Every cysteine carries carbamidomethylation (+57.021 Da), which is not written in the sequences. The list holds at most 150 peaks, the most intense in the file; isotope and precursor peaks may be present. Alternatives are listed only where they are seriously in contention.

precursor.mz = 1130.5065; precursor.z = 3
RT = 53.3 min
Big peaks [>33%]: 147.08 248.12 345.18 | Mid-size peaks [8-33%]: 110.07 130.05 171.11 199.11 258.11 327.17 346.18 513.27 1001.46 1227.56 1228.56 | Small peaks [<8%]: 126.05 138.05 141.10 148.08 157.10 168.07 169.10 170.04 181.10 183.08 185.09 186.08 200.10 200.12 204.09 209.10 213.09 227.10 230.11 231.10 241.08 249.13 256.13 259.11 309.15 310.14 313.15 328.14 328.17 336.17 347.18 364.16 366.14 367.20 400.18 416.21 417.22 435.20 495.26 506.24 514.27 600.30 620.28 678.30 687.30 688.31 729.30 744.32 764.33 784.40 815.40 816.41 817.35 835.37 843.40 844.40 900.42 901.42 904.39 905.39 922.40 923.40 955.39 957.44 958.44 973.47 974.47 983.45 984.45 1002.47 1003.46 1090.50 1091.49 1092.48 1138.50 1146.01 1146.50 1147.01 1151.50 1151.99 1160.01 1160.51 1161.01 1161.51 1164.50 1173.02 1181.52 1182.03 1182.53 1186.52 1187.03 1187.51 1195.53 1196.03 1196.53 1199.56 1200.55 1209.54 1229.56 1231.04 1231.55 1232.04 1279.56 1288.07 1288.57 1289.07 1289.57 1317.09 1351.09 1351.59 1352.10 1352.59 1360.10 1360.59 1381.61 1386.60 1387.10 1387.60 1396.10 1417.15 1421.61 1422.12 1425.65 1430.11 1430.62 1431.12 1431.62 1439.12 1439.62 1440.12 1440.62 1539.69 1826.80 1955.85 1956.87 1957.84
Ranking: {"AQEDSRGVGTPEPTNSAEEPEHAANGSASPAPTQ": "high, 99%"}
PTMs: none
Theoretical neutral mass: 3388.5040 Da
Mass error: -1.9 ppm
Explained intensity: 86%
Cleavages seen: 22 of 33
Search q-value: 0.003
Measured neutral mass: 3388.498 Da
Cleavage: one end was not made by the enzyme
Order not shown by the fragments: A1-Q2, E3-R6, P11-E12, P13-T14, S16-E18, P20-H22, G26-S27
Explained peaks: 110.07: immonium H; 130.05: y1-NH3; 141.10: int PA-CO; 147.08: y1; 148.08: y1 M+1; 157.10: int GV; 169.10: int PA; 171.11: int TP-CO; 181.10: int TP-H2O; 183.08: b2-NH3; 185.09: int SP; 199.11: int TP; 200.10: b2; 209.10: int HA; 227.10: int PE; 230.11: y2-H2O; 231.10: y2-NH3; 248.12: y2; 249.13: y2 M+1; 256.13: int GTP; 258.11: int QE; 259.11: int QE M+1; 313.15: int PTN; 327.17: y3-H2O; 345.18: y3; 346.18: y3 M+1; 347.18: y3 M+2; 364.16: int PEH; 367.20: int PAPT; 400.18: int PTNS; 416.21: y4; 417.22: y4 M+1; 435.20: int PEHA; 495.26: y5-H2O; 506.24: int PEHAA; 513.27: y5; 514.27: y5 M+1; 600.30: y6; 620.28: int PEHAAN; 687.30: b6; 688.31: b6 M+1; 744.32: b7; 815.40: y9; 816.41: y9 M+1; 843.40: b8; 844.40: b8 M+1; 900.42: b9; 901.42: b9 M+1; 973.47: a10; 974.47: a10 M+1; 983.45: b10-H2O; 984.45: b10-H2O M+1; 1001.46: b10; 1002.47: b10 M+1; 1151.50: b22-NH3++; 1160.01: b22++; 1160.51: b22++ M+1; 1161.01: b22++ M+2; 1161.51: b22++ M+3; 1186.52: b23-H2O++; 1187.03: b23-H2O++ M+1; 1195.53: b23++; 1196.03: b23++ M+1; 1196.53: b23++ M+2; 1199.56: a12; 1200.55: a12 M+1; 1227.56: b12; 1228.56: b12 M+1; 1229.56: b12 M+2; 1231.04: b24++; 1231.55: b24++ M+1; 1232.04: b24++ M+2; 1279.56: b25-NH3++; 1288.07: b25++; 1288.57: b25++ M+1; 1289.07: b25++ M+2; 1289.57: b25++ M+3; 1351.09: b27-H2O++; 1351.59: b27-H2O++ M+1; 1352.10: b27-H2O++ M+2; 1352.59: b27-H2O++ M+3; 1360.10: b27++; 1360.59: b27++ M+1; 1386.60: b28-H2O++; 1387.10: b28-H2O++ M+1; 1387.60: b28-H2O++ M+2; 1425.65: b14; 1430.11: b29-H2O++; 1430.62: b29-NH3++; 1431.12: b29-NH3++ M+1; 1431.62: b29-NH3++ M+2; 1439.12: b29++; 1439.62: b29++ M+1; 1440.12: b29++ M+2; 1440.62: b29++ M+3; 1539.69: b15; 1826.80: b18; 1955.85: b19; 1956.87: b19 M+1

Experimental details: The sample under study is from Mus musculus. The study maps site-specific N-glycoforms across six mouse tissues (kidney, liver, pancreas, spleen, stomach, testis) to compare glycan heterogeneity between tissues. It uses an MS1-based glycopeptide detection method (Glyco-RIDGE). Glycopeptides were desialylated and some were fractionated on reversed-phase (ODS) before LC-MS. The proteins underwent trypsin digestion. Instrument of acquisition: LTQ Orbitrap Velos.